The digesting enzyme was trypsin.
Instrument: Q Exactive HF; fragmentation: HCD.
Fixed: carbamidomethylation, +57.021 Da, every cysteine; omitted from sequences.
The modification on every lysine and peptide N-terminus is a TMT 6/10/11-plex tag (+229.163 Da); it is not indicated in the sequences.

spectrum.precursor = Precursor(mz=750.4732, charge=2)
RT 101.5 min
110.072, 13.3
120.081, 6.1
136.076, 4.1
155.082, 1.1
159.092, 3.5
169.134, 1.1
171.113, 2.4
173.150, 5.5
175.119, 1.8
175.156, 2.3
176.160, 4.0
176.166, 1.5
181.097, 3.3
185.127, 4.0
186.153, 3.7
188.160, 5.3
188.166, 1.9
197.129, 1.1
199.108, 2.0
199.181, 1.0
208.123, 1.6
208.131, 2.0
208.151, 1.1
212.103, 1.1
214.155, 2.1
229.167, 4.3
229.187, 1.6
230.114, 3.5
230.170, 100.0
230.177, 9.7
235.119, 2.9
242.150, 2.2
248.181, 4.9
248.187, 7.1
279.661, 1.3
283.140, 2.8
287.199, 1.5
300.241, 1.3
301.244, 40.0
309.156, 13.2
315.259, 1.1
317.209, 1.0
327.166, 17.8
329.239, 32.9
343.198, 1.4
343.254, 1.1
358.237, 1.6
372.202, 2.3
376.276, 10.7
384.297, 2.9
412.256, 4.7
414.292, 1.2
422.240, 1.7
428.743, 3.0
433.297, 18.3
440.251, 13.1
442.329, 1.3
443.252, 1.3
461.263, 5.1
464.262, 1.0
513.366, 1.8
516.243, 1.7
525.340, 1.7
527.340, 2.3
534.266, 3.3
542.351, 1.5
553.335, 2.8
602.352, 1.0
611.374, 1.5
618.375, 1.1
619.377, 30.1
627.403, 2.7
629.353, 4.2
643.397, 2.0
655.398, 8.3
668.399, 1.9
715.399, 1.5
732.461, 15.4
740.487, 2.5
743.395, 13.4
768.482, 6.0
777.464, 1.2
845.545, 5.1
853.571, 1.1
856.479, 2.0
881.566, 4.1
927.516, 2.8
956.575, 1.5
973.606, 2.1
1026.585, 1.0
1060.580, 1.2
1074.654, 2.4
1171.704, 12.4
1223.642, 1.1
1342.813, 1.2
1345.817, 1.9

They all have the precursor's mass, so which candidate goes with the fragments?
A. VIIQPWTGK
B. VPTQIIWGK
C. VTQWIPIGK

B, which is VPTQIIWGK.

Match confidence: 99%
Annotated peaks: 159.09 [Imm-W], 230.17 [cleaved tag], 301.24 [a1+], 309.16 [int PTQ-H2O], 327.17 [int PTQ], 329.24 [b1+], 343.20 [int TQI], 376.28 [y1+], 433.30 [y2+], 440.25 [int PTQI], 527.34 [b3+], 553.34 [int PTQII], 602.35 [y3-NH3+], 619.38 [y3+], 627.40 [a4+], 655.40 [b4+], 732.46 [y4+], 740.49 [a5+], 768.48 [b5+], 845.55 [y5+], 853.57 [a6+], 881.57 [b6+], 956.58 [y6-NH3+], 973.61 [y6+], 1074.65 [y7+], 1171.70 [y8+]